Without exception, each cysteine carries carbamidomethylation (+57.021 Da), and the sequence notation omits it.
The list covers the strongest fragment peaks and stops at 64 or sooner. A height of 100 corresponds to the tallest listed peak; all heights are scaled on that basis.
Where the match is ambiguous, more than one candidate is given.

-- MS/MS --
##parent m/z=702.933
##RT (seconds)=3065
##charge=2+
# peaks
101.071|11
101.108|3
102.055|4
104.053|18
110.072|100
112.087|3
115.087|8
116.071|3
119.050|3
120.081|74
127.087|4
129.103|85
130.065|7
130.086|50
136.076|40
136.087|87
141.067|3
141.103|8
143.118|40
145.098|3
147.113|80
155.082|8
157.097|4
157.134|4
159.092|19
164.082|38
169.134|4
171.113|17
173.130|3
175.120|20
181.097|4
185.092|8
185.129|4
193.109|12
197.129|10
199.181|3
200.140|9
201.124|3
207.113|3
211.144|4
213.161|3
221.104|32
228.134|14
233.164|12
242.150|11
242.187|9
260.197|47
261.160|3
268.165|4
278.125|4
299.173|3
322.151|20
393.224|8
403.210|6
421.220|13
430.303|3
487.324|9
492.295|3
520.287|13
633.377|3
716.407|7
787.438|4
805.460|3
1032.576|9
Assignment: [Delta:H(2)C(2)]-HGTVVLTALGGILK
Estimated probability: 0.70
Interpreted peaks: 147.113: y_1 | 260.197: y_2 | 430.303: y_4 | 487.324: y_5 | 164.082: b_1 | 221.104: b_2 | 322.151: b_3 | 421.220: b_4 | 520.287: b_5 | 633.377: b_6 | 805.460: b_8 | 1032.576: b_11 | 129.103: y_1-18 | 130.086: y_1-17 | 242.187: y_2-18 | 403.210: b_4-18 | 716.407: b_7-18 | 136.087: a_1 | 193.109: a_2 | 393.224: a_4 | 492.295: a_5 | 143.118: int. LG-28 | 157.134: int. AL-28 | 171.113: int. LG | 173.130: int. TV-28 | 185.129: int. AL | 201.124: int. TV | 213.161: int. VL | 228.134: int. LGG | 242.150: int. ALG | 299.173: int. ALGG | 101.108: Imm-K | 110.072: Imm-H

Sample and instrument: Conditions of this sample: organism: bioreactor microbial community (Methylocystis, Pseudoxanthomonas, Meiothermus); treatment: methane with selenate as electron acceptor. Protease: trypsin. MS/MS on Q Exactive Plus, fragmentation by HCD.